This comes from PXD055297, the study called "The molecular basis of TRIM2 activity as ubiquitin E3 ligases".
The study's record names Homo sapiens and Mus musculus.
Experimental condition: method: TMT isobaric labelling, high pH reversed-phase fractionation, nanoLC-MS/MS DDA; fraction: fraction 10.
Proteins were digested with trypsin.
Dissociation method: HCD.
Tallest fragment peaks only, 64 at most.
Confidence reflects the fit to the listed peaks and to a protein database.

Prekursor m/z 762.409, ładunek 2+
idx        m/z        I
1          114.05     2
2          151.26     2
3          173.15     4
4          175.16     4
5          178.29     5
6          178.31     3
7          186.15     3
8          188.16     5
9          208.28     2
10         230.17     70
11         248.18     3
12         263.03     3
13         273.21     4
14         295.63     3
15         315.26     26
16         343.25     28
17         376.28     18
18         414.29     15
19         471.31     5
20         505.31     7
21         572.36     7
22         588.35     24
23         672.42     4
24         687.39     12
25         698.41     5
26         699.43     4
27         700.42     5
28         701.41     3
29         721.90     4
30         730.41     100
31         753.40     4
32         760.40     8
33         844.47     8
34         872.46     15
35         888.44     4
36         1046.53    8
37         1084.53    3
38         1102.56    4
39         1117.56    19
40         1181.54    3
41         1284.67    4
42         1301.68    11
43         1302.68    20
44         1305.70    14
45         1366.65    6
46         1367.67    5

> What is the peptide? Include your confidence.
[TMT6plex]-IAGTQGDM[Oxidation]EK[TMT6plex]
How sure: 99%

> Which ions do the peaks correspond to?
parent-CH4SO++: 730.41
cleaved tag: 230.17
b1: 343.25
a1: 315.26
y3-CH4SO: 588.35
y9-CH4SO: 1117.56
y1: 376.28
b2: 414.29
b7: 872.46
y5-CH4SO: 760.40
y8-CH4SO: 1046.53
a7: 844.47
b4: 572.36
y2: 505.31
b5: 700.42
b3: 471.31
a5: 672.42
parent-H2O++: 753.40

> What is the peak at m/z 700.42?
Assignment for m/z 700.42: b5, i.e. the first 5 residues (IAGTQ), charge 1+.

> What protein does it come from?
Neuralized-like protein 4 (Neurl4, Q5NCX5, Mus musculus), residues 1304 to 1313.

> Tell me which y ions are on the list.
y1 and y2.

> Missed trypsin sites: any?
None were missed.